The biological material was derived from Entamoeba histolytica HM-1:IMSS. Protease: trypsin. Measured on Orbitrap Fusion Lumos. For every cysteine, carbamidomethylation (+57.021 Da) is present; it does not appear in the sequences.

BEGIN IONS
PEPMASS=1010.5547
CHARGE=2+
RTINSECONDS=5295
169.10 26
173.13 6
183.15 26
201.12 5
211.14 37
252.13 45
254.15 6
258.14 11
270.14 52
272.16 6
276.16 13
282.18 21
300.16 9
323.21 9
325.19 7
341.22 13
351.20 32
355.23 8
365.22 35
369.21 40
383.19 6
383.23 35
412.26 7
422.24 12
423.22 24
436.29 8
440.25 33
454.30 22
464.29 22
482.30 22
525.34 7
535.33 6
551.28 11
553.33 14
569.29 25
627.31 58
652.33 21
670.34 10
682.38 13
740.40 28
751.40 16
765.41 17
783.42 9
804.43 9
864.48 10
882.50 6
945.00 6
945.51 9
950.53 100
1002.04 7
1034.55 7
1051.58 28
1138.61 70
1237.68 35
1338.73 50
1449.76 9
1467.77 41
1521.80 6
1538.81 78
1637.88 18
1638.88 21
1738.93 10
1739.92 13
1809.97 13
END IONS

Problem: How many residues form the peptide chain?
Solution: Number of residues: 19.

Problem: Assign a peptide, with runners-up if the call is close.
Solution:
1) IPATVAETVSTPLLGFFEK (99%)

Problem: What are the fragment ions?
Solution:
  276.16 y2
  423.22 y3
  627.31 y5
  740.40 y6
  950.53 y8
  1051.58 y9
  1138.61 y10
  1237.68 y11
  1338.73 y12
  1467.77 y13
  1538.81 y14
  1637.88 y15
  1738.93 y16
  1809.97 y17
  211.14 b2
  282.18 b3
  383.23 b4
  482.30 b5
  553.33 b6
  682.38 b7
  783.42 b8
  882.50 b9
  258.14 y2-H2O
  1034.55 y9-NH3
  1449.76 y13-H2O
  945.00 y18-H2O++
  945.51 y18-NH3++
  365.22 b4-H2O
  464.29 b5-H2O
  535.33 b6-H2O
  765.41 b8-H2O
  864.48 b9-H2O
  183.15 a2
  355.23 a4
  454.30 a5
  525.34 a6
  1002.04 precursor-NH3++
  169.10 PA internal
  173.13 TV-CO internal
  201.12 TV internal
  252.13 PAT-H2O internal
  254.15 ATV-H2O internal
  270.14 PAT internal
  272.16 ATV internal
  300.16 VAE internal
  369.21 PATV internal
  440.25 PATVA internal
  569.29 PATVAE internal
  1638.88 y15 isotope
  1739.92 y16 isotope

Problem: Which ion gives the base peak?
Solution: The ion y8 gives the peak at m/z 950.53; it corresponds to the last 8 residues (PLLGFFEK), charge 1+.

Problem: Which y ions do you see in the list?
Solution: y2, y3, y5, y6, y8, y9, y10, y11, y12, y13, y14, y15, y16 and y17.

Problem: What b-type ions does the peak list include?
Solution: b2, b3, b4, b5, b6, b7, b8 and b9.